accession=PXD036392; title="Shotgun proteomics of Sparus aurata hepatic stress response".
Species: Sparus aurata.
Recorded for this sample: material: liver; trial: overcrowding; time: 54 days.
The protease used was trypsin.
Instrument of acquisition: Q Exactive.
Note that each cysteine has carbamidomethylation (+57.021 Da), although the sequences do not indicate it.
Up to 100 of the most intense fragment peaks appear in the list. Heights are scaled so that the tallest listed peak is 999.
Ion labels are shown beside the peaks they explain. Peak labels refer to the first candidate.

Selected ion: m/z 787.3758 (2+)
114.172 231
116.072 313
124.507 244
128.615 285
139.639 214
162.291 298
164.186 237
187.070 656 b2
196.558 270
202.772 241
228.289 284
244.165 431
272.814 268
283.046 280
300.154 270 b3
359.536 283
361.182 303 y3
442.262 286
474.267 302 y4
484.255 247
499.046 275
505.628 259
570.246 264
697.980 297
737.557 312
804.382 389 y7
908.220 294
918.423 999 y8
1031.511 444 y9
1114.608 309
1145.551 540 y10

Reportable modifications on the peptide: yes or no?
The answer is no.

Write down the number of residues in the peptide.
The peptide is 14 residues long.

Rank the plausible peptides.
DALENLNNTDIEGR
Confidence: secure, 99%

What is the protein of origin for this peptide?
Nucleolin (ncl, A0A671Z3U5), residues 499 to 512.

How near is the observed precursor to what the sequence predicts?
m/z calculated: 787.3763. Resulting error: -0.6 ppm.

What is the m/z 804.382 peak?
Peak at m/z 804.382, assigned y7: the last 7 residues (NTDIEGR), charge 1+.

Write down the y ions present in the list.
y3, y4, y7, y8, y9 and y10.